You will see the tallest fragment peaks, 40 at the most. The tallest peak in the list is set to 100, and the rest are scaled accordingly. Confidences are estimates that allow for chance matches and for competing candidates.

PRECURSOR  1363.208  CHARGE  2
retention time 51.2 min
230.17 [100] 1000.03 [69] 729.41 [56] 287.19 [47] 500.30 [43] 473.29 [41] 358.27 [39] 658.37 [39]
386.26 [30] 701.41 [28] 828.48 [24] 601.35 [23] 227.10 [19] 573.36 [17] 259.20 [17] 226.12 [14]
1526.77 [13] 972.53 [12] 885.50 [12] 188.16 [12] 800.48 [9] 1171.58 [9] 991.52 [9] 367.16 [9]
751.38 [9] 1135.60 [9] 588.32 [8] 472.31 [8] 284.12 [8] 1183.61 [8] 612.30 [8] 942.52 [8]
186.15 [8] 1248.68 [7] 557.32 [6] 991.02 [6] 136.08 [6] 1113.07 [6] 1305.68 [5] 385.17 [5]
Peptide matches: {"[+229.1629]-GVNTGAVGSYIYDK[+229.1629]DPEGTVQP": 0.99}
Modifications: a TMT 6/10/11-plex tag on the N-terminus and a TMT 6/10/11-plex tag on K14
Chemical formula: C115[13C]8H191N27[15N]2O40
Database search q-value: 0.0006
Species: Mus musculus
Measured neutral mass: 2724.401 Da
Annotation: 136.08 imm Y; 226.12 y2-H2O; 227.10 y2-NH3; 230.17 whole tag; 259.20 a1; 284.12 int(PEG); 287.19 b1; 358.27 a2; 385.17 int(PEGT); 386.26 b2; 472.31 a3; 473.29 int(DK[+229.1629]); 500.30 b3; 573.36 a4; 588.32 int(DK[+229.1629]D); 601.35 b4; 612.30 y6-H2O; 658.37 b5; 701.41 a6; 729.41 b6; 751.38 int(YDK[+229.1629]D); 800.48 a7; 828.48 b7; 885.50 b8; 942.52 b14 2+; 972.53 b9; 991.02 b15-H2O 2+; 991.52 b15-NH3 2+; 1000.03 b15 2+; 1113.07 b17 2+; 1135.60 b10; 1183.61 b19-NH3 2+; 1248.68 b11; 1305.68 b21 2+; 1526.77 b13

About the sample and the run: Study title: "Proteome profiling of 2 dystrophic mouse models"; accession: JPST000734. Organism: Mus musculus. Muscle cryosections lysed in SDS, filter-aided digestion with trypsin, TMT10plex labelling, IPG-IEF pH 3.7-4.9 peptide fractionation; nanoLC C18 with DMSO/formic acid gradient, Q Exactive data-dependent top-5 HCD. Conditions of this sample: strain: C57BL/6 background; material: tibialis anterior muscle; health: mixed: healthy and Duchenne muscular dystrophy models; time: 16 weeks of age; multiplexed genotypes: wild type, mdx, mdx52 (3 mice each); fraction: IEF fraction 23. Protease used: trypsin. These are HCD spectra acquired on Q Exactive.